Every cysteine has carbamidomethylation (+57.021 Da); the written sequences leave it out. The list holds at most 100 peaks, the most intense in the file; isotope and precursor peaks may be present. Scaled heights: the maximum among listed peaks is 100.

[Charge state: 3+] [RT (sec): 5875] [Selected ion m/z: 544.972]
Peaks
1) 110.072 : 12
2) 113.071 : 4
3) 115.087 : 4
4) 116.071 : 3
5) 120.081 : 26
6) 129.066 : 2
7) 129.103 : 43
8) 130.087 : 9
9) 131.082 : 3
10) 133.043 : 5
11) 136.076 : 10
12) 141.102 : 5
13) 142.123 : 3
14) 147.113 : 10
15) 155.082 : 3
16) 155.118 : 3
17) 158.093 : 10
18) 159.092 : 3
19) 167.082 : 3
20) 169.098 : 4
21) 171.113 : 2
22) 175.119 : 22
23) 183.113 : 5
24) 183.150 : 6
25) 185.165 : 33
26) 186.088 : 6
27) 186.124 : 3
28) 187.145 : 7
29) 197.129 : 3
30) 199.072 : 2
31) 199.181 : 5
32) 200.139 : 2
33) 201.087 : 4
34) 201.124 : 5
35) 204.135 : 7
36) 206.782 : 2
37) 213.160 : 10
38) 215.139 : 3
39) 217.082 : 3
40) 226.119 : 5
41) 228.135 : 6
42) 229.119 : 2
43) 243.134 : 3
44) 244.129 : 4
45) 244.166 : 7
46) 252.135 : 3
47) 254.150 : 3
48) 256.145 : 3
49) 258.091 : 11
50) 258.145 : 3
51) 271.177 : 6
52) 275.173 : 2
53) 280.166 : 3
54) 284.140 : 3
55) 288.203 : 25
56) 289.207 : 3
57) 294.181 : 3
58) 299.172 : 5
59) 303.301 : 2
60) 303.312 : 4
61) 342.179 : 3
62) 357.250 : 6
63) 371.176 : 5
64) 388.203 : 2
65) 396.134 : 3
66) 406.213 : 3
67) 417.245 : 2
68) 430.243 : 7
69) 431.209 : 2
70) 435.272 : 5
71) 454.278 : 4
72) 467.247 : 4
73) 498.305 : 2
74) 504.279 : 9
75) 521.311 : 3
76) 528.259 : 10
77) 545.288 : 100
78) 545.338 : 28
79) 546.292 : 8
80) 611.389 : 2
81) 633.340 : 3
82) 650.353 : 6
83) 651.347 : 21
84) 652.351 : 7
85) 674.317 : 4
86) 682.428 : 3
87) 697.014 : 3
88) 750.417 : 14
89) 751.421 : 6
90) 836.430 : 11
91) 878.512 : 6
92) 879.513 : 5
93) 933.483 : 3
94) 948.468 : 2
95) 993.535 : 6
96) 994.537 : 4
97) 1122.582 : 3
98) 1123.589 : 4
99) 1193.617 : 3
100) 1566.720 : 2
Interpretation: VLLNAEDKVFSEIR [0.99]
Theoretical neutral mass: 1631.8883 Da
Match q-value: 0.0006
Organism: Mus musculus
Neutral mass: 1631.894 Da
Ions assigned:
ion	m/z
immonium F	120.081
y1-NH3	158.093
y1	175.119
a2	185.165
b2	213.160
y4-NH3²⁺	244.129
y2-NH3	271.177
y2	288.203
y2 isotope	289.207
internal-LNA	299.172
y3	417.245
y4	504.279
y5-H2O	633.340
y5	651.347
y5 isotope	652.351
y6	750.417
y6 isotope	751.421
y7	878.512
y7 isotope	879.513
y8	993.535
y8 isotope	994.537
y9	1122.582
y9 isotope	1123.589
y10	1193.617

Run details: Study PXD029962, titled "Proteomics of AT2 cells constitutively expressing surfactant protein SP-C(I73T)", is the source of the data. Organism of origin: Mus musculus. Conditions of this sample: strain: C57BL/6J; material: isolated lung alveolar type 2 cells; genotype: Sftpc I73T knock-in with Emc3 deletion in AT2 cells (I73T/CreERT;Emc3 flox/flox). Enzyme used for proteolysis: trypsin. Which instrument and fragmentation? Q Exactive HF and HCD.